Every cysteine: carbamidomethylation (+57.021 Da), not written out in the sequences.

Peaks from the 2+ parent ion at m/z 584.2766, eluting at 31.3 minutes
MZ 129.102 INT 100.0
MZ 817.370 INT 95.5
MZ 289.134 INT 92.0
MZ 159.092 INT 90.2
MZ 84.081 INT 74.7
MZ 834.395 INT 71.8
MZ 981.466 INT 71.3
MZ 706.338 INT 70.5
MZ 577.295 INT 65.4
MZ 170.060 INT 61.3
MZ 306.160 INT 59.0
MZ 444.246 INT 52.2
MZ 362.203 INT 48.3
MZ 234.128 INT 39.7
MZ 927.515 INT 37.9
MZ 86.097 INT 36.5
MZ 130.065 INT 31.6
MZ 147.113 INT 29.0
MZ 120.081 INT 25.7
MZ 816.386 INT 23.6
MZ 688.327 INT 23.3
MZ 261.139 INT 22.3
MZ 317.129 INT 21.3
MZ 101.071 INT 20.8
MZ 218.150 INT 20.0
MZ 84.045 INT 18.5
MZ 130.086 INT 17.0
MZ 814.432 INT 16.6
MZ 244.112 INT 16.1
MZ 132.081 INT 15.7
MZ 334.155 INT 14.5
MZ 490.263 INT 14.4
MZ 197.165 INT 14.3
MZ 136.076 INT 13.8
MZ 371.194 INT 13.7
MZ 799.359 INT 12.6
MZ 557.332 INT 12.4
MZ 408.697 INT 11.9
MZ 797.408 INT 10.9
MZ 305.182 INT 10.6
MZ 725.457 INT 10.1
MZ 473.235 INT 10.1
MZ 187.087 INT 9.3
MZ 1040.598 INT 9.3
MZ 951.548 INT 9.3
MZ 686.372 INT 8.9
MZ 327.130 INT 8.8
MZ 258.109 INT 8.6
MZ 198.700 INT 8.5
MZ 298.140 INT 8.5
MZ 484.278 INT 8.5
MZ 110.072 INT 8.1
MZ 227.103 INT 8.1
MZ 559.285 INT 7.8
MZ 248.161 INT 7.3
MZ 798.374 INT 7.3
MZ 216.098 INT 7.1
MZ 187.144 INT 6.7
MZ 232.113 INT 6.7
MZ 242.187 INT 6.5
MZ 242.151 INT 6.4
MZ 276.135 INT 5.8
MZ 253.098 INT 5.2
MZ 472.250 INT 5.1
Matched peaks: y1 +K at 147.113, y2 +T at 248.161, y3 +G at 305.182, y4 +G at 362.203, y5 +Q at 490.263, y6 +S at 577.295, y7 +E at 706.338, y8 +Q at 834.395, y9 +F at 981.466, b2 +WF at 334.155, y1-H2O at 129.102, y1-NH3 at 130.086, y5-H2O at 472.250, y5-NH3 at 473.235, y6-H2O at 559.285, y7-H2O at 688.327, y8-H2O at 816.386, y8-NH3 at 817.370, y8-H2O^2 at 408.697, a2 at 306.160, int. SQ at 216.098, int. QE at 258.109, int. FQ at 276.135, immonium E-H2O at 84.045, immonium K-NH3 at 84.081, immonium Q at 101.071, immonium F at 120.081, immonium W at 159.092
Peptide matches:
  WFQESQGGTK (very high, 99%)
Mods: none
Molecular formula: C52H74N14O17
Precursor mass error: +2.6 ppm
Explained intensity: 60%
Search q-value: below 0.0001
Source protein: Methyl-accepting chemotaxis protein signaling domain protein (TPHV1_310009, A0A0B7GZG1)
Observed mass: 1166.539 Da
Order not fixed by the main ion series: none
Probably mixed in: KIIQELPEAK (2+, m/z 584.85): y2 at 218.150, b2 at 242.187, y4 at 444.246, y5 at 557.332, y6 at 686.372, b6 at 725.457, y7 at 814.432, y8 at 927.515, b8 at 951.548, y9 at 1040.598

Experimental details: Recorded for this sample: organism: Treponema phagedenis; material: cell pellet. Digestion: trypsin. Source instrument: Q Exactive.